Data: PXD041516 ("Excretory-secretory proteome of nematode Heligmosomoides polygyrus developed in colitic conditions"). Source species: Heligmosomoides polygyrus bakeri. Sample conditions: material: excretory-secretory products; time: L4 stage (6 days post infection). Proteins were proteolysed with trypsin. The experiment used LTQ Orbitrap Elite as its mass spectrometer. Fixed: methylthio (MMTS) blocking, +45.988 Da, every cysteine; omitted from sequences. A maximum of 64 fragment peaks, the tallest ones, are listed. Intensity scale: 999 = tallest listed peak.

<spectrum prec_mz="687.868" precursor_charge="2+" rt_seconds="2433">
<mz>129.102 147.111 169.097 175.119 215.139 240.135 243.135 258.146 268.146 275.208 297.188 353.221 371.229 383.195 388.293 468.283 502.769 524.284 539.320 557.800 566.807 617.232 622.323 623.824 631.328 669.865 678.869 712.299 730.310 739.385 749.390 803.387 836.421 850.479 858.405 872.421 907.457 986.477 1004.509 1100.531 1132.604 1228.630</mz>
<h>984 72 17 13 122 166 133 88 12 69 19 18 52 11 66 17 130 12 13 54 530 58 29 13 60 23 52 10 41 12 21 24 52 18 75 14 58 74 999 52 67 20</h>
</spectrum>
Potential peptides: {"LEKPASMDDIKK": "99%"}
Share of listed intensity explained: 88%
Cleavages seen: 10 of 11
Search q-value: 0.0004
Residues the ladder does not order: M7-D8
Peak annotations:
129.102 → y(1)-H2O
147.111 → y(1)
169.097 → internal-PA
215.139 → a(2)
240.135 → internal-EK-H2O
243.135 → b(2)
258.146 → internal-EK
275.208 → y(2)
353.221 → b(3)-H2O
371.229 → b(3)
388.293 → y(3)
468.283 → b(4)
539.320 → b(5)
557.800 → y(10)-H2O++
566.807 → y(10)++
622.323 → y(11)-H2O++
631.328 → y(11)++
678.869 → parent-H2O++
739.385 → b(7)-H2O
749.390 → y(6)
836.421 → y(7)
872.421 → b(8)
907.457 → y(8)
1004.509 → y(9)
1100.531 → b(10)
1132.604 → y(10)
1228.630 → b(11)